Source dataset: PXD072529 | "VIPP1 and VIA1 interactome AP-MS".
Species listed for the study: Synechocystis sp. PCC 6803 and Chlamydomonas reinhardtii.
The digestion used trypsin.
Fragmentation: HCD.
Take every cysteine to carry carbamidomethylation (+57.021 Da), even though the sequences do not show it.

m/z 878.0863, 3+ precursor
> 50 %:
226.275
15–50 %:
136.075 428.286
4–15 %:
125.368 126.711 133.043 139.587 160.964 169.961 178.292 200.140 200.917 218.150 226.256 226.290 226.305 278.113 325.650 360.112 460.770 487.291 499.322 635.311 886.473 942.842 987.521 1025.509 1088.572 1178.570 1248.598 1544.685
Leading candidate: YNPATDHIISNASCTTNCLAPLAK
Confidence: very likely
Formula: C111H178N32O38S2; Share of listed intensity explained: 47%; Bond coverage: 9 of 23; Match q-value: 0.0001; Neutral mass: 2631.237 Da; Order taken from the database: Y1-N2, P3-I9, S10-S13, N17-L19, P21-L22, A23-K24
Peak identities: imm C(cam) (133.043) | imm Y (136.075) | y2-H2O+ (200.140) | y2+ (218.150) | b2+ (278.113) | y4+ (428.286) | y5+ (499.322) | internal PATDHI (635.311) | y8+ (886.473) | y9+ (987.521) | b9+ (1025.509) | y10+ (1088.572) | y11+ (1248.598) | b14+ (1544.685)